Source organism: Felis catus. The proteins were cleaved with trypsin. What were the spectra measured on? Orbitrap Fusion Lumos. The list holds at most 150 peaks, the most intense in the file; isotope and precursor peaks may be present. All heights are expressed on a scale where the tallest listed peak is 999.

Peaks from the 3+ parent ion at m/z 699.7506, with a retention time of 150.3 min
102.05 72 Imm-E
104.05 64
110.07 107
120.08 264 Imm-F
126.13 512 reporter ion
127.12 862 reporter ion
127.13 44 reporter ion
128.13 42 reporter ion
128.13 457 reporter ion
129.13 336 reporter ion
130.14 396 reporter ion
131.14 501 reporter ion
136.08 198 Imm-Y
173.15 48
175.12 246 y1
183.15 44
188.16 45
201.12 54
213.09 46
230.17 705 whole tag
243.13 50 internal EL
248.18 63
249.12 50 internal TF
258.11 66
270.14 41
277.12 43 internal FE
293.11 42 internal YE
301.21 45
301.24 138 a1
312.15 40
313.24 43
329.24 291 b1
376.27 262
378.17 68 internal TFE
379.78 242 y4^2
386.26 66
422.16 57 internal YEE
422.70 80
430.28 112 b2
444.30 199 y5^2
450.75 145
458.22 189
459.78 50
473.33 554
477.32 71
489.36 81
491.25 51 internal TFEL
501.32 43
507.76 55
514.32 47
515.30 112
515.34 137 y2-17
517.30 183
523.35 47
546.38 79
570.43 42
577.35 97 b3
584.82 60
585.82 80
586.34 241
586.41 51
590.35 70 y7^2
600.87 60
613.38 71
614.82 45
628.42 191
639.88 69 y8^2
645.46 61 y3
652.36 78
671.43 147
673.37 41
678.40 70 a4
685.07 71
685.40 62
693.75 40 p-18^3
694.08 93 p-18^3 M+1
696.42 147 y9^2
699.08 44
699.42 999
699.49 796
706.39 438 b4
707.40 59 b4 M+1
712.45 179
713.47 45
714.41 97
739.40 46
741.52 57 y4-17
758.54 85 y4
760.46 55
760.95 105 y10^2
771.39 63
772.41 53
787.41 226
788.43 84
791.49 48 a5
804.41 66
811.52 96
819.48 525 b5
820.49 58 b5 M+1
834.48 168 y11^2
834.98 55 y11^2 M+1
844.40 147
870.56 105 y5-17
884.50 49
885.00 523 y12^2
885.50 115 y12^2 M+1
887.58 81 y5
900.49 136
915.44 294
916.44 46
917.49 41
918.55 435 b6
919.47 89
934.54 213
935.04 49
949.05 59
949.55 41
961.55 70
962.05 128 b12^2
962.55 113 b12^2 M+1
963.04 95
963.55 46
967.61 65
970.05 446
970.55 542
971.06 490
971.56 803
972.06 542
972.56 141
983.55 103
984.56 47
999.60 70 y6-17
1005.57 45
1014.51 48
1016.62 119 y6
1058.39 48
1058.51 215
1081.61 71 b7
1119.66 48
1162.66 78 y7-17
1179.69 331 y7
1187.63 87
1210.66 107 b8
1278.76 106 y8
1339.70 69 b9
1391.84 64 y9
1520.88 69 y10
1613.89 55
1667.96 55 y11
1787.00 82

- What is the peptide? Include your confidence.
  (+229.16)-VTFELVYEELLK(+229.16)R, probability 99%

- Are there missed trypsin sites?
  1, after K12.

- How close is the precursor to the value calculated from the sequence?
  By calculation the m/z is 699.7502, which means an error of +0.6 ppm.

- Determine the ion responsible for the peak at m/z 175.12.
  mz=175.12; ion=y1; description=the last residue (R), charge 1+

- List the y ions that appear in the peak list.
  y1, y3, y4, y5, y6, y7, y8, y9, y10, y11 and y12.